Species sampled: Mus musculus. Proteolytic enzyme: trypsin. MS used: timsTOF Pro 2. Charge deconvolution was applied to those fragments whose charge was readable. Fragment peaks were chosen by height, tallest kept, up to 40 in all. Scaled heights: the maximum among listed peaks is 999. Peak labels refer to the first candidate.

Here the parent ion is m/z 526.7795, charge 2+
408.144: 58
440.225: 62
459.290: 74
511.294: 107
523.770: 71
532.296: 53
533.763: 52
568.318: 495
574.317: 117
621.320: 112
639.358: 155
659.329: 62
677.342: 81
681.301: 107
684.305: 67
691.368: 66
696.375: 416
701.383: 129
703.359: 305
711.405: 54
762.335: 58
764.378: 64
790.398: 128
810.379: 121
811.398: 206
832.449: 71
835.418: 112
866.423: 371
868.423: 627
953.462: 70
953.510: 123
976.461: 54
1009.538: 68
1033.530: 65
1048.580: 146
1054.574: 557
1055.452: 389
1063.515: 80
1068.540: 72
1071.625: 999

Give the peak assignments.
511.294 y(5), 568.318 y(6), 639.358 y(7), 696.375 y(8), 811.398 y(9), 868.423 y(10)

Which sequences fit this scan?
1. ALGDGAGPAAPR 0.99

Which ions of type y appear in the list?
y5, y6, y7, y8, y9 and y10.

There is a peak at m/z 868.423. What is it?
That's y(10) at m/z 868.423, in other words the last 10 residues (GDGAGPAAPR), charge 1+.

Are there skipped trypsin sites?
There are none.

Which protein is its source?
Oligodendrocyte transcription factor 1 (Olig1, Q9JKN5), residues 163 to 174.